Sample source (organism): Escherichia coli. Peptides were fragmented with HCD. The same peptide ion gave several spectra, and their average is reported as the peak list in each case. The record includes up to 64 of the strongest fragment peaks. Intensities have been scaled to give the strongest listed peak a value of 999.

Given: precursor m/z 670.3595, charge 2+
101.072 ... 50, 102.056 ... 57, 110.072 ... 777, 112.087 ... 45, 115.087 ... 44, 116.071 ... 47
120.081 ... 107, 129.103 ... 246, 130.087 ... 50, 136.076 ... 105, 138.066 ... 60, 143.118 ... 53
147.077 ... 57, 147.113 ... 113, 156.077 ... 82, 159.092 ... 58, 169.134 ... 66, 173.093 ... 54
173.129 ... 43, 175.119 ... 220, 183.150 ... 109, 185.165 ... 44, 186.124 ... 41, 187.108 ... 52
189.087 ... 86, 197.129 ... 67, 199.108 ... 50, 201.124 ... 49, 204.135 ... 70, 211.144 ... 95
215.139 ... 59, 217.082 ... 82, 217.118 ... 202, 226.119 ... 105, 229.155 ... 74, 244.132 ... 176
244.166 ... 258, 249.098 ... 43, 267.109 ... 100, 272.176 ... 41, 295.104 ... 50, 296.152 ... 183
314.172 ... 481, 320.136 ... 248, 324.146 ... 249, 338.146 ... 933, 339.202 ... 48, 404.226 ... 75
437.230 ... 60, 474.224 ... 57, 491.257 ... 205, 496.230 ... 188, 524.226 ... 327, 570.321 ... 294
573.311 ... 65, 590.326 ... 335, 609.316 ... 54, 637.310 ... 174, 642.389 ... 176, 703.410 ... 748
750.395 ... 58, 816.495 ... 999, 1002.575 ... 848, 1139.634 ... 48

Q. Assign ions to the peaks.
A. y8+ = 816.495; b3+ = 338.146; y9+ = 1002.575; Imm-H = 110.072; y7+ = 703.410; y6+ = 590.326; b4+ = 524.226; y10++ = 570.321; int(HW) = 324.146; b3-H2O+ = 320.136; y1+ = 175.119; y5+ = 491.257; a4+ = 496.230; int(HW-CO) = 296.152; int(VSG) = 244.132; b5+ = 637.310; int(VSG-H2O) = 226.119; int(EH) = 267.109; y4+ = 404.226; int(HWI) = 437.230; b6+ = 750.395; Imm-W = 159.092; Imm-E = 102.056; a5+ = 609.316; a2+ = 173.093; int(VS) = 187.108; y10+ = 1139.634; Imm-R-NH3 = 112.087; int(EH-H2O) = 249.098

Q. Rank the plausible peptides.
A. AEHWIIVSGTAR
P(correct): 0.99
Other contenders: none in contention